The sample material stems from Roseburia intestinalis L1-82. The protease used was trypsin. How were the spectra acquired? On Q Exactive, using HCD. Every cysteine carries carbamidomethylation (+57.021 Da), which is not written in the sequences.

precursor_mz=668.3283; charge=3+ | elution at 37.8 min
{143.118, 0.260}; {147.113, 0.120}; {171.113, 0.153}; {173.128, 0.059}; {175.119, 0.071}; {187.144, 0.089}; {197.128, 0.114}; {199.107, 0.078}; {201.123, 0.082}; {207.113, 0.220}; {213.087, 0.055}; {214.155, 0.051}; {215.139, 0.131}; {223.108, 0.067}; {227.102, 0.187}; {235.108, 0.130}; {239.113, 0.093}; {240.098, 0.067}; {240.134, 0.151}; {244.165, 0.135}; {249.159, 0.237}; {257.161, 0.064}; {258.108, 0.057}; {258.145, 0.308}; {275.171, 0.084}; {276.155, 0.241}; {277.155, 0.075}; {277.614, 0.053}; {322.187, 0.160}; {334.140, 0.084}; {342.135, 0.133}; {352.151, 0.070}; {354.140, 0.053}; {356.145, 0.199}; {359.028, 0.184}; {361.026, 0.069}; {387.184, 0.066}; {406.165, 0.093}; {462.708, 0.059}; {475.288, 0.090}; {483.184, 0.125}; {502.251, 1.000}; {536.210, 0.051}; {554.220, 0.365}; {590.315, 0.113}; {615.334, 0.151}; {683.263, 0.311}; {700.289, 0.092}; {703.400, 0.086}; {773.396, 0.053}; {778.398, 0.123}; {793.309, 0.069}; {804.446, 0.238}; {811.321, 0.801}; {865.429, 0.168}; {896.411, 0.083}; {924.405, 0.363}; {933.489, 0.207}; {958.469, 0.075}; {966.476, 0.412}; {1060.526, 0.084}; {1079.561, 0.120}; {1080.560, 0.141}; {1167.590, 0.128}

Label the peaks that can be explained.
147.113 y1, 276.155 y2, 502.251 y4, 615.334 y5, 778.398 y6, 865.429 y7, 966.476 y8, 1079.561 y9, 239.113 b2, 354.140 b3, 483.184 b4, 554.220 b5, 277.614 b5^2, 683.263 b6, 342.135 b6^2, 811.321 b7, 406.165 b7^2, 924.405 b8, 462.708 b8^2, 258.145 y2-18, 387.184 y3-18, 536.210 b5-18, 793.309 b7-18, 896.411 a8, 187.144 int IT-28, 197.128 int IT-18, 199.107 int PE-28, 215.139 int IT, 227.102 int PE, 240.098 int EQ-18, 249.159 int YL-28, 258.108 int EQ, 277.155 int YL, 334.140 int TSY-18, 352.151 int TSY, 356.145 int PEE, 1080.560 y9 isotope

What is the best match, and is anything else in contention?
- HTDEAEQIITSYLPEEK | very strong